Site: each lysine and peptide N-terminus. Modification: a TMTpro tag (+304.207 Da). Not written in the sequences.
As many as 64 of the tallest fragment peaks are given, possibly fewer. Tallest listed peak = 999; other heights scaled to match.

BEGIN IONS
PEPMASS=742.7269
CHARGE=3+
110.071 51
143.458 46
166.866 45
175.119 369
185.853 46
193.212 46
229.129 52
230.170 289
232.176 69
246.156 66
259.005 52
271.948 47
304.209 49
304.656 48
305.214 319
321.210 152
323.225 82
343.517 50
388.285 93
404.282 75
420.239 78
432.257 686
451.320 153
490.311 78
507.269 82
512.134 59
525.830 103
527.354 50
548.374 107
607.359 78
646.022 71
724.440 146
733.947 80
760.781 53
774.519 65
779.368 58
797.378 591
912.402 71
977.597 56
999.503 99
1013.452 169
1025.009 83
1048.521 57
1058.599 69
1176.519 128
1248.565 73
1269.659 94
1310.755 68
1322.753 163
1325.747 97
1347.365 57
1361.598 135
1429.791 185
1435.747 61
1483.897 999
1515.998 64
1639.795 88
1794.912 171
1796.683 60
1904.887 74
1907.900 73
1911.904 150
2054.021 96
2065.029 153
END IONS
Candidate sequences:
1. QKNAYTDYSDSVAR - 99%
Mass error: +0.7 ppm
Bond coverage: 9 of 13
Taxon: Mus musculus
Observed mass: 2225.159 Da
Marked peaks:
175.12,y1
229.13,y2-NH3
246.16,y2
305.21,tag ion
432.26,y4
490.31,b3^2
525.83,b4^2
607.36,b5^2
779.37,y7-H2O
797.38,y7
912.40,y8
1013.45,y9
1176.52,y10
1361.60,y12
1429.79,b7
1794.91,b10

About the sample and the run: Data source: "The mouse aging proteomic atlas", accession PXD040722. Species: Mus musculus. Tissue pulverised in liquid nitrogen; whole-tissue lysate in Laemmli buffer or low-soluble fraction after SDS/water washes; S-Trap trypsin digestion, TMT16plex labelling, high-pH RP fractionation; nano-LC C18 on Orbitrap Fusion Lumos, positive DDA. The sample: strain: C57BL/6J; genotype: wild type; mixed in run: ages 6, 15, 24 and 30 months. The digesting enzyme was trypsin. Mass spectrometer: Orbitrap Fusion Lumos.